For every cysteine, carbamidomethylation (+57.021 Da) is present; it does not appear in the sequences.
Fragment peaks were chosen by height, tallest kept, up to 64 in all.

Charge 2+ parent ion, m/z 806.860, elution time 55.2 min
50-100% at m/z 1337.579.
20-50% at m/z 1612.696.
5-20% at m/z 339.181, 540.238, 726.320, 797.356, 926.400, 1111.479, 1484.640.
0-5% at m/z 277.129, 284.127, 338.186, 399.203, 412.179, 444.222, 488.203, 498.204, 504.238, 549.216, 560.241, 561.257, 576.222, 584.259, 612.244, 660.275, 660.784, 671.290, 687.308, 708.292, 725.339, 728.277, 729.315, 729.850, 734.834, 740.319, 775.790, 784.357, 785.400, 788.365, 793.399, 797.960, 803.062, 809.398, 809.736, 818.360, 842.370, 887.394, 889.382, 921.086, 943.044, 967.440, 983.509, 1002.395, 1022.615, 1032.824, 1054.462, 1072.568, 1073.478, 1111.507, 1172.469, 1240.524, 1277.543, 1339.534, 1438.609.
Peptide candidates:
1) AGFPEGQEAWSDYR [0.99]
Modified residues: none
Explained intensity: 69%
Backbone bonds with an ion: 11 of 13
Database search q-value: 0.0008
From protein: Susd and RagB outer membrane lipoprotein (SAMN05444388_10227, A0A1M5IBB6)
Location: 445-458
Species: Flavobacterium johnsoniae
Peptide ends: one end was not made by the enzyme
Stretches of unproven order: A1-G2, S11-D12
Fragment annotation: {"284.127": "internal-PEG", "338.186": "y2", "540.238": "y4", "612.244": "y10-NH3^2", "660.275": "y11-H2O^2", "660.784": "y11-NH3^2", "687.308": "b7", "726.320": "y5", "797.356": "y6", "887.394": "b9", "926.400": "y7", "1054.462": "y8", "1073.478": "b10", "1111.479": "y9", "1240.524": "y10", "1337.579": "y11", "1438.609": "b13", "1484.640": "y12", "1612.696": "parent"}

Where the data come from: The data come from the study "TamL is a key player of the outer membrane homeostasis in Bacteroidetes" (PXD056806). Sampled organism(s): Flavobacterium johnsoniae. Protease used: trypsin. Analysis was carried out on timsTOF Pro.